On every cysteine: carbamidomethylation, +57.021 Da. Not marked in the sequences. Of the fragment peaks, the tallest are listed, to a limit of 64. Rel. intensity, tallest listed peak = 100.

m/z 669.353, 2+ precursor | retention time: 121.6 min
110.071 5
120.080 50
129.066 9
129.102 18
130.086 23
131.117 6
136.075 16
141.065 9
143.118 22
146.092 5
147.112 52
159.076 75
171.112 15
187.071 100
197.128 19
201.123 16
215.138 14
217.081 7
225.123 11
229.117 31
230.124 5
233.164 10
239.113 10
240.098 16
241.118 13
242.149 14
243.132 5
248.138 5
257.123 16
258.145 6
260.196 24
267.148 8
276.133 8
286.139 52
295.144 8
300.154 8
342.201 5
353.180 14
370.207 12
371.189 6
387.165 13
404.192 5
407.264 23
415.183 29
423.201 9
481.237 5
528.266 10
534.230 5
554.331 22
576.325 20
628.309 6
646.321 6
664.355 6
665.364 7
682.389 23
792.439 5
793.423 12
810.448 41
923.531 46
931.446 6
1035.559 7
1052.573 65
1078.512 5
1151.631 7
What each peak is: 147.112 y1, 260.196 y2, 407.264 y3, 554.331 y4, 682.389 y5, 810.448 y6, 923.531 y7, 1052.573 y8, 1151.631 y9, 576.325 y9(2+), 187.071 b2, 286.139 b3, 415.183 b4, 528.266 b5, 931.446 b8, 1078.512 b9, 129.102 y1-18, 130.086 y1-17, 665.364 y5-17, 793.423 y6-17, 159.076 a2, 258.145 a3, 143.118 int(AV-28), 171.112 int(AV), 201.123 int(VE-28), 215.138 int(EL-28), 225.123 int(EL-18), 229.117 int(VE), 242.149 int(LQ), 243.132 int(EL), 248.138 int(QF-28), 257.123 int(QQ), 267.148 int(FF-28), 276.133 int(QF), 295.144 int(FF), 300.154 int(AVE), 342.201 int(VEL), 353.180 int(ELQ-18), 370.207 int(LQQ), 371.189 int(ELQ), 404.192 int(QQF), 423.201 int(QFF), 120.080 imm. F
Shortlist: {"DAVELQQFFIK": "99%"}
Modified residues: none | Theoretical neutral mass: 1336.7027 Da | Matched intensity: 84% | Cleavages seen: 9 of 10 | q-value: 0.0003 | Protein: Protein polybromo-1 (PBRM1, Q86U86) | Residues: 864-874 | Protein's organism: Homo sapiens | Neutral mass: 1336.691 Da | Order not fixed by the main ion series: D1-A2

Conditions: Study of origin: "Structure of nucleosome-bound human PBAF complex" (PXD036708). This sample is of Homo sapiens origin. The sample: strain: Expi293F; material: purified recombinant PBAF complex bound to acetylated nucleosome; treatment: DSS cross-linking with ADP-BeF3. The digest was prepared with trypsin. The mass spectrometer used was Q Exactive, with HCD as the fragmentation method.